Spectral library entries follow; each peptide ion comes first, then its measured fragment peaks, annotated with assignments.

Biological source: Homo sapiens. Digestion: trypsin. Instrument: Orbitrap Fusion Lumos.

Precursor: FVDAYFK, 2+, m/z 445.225
(110.071 84) (120.080 999)(imm F) (129.102 104)(y1-18)
(130.086 54)(y1-17) (136.075 224)(imm Y) (147.112 113)(y1)
(173.128 43) (175.119 32) (182.128 26)
(187.071 30)(int DA) (187.144 93) (213.087 51)
(215.138 44) (216.098 23) (219.149 521)(a2)
(221.128 30) (228.112 56) (247.144 53)(b2)
(276.170 31)(y2-18) (283.144 29) (286.140 44)(int VDA)
(294.181 314)(y2) (298.176 26) (305.113 32)
(341.017 39) (350.134 183)(int DAY) (359.028 103)
(362.171 24)(b3) (367.271 23) (409.291 72)
(421.209 25) (427.302 118) (436.730 22)
(437.224 29) (457.244 96)(y3) (528.280 108)(y4)
(643.307 472)(y5) (647.334 33) (690.366 31)
(742.375 172)(y6)
Match confidence: 99%

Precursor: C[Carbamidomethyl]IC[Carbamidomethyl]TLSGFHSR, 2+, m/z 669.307
(129.102 163) (133.042 122)(a1) (133.441 38)
(145.097 377) (147.113 69) (155.117 93)
(162.525 45) (172.275 38) (173.092 348)
(173.130 43) (175.118 99)(y1) (201.087 51)
(244.128 130) (246.127 999)(a2) (266.210 48)
(274.121 223)(b2) (275.208 78) (280.198 43)
(306.108 45) (345.173 58) (348.242 56)
(399.209 53)(y3) (434.152 88)(b3) (489.338 148)
(582.815 80) (603.300 145)(y5) (690.331 384)(y6)
(706.315 56) (735.469 73) (803.414 308)(y7)
(904.461 286)(y8) (964.539 137) (966.401 67)
(1047.462 77)(y9-17) (1064.491 804)(y9) (1079.483 82)
(1093.578 135) (1094.577 137) (1164.633 171)
(1166.623 62)
Match confidence: 99%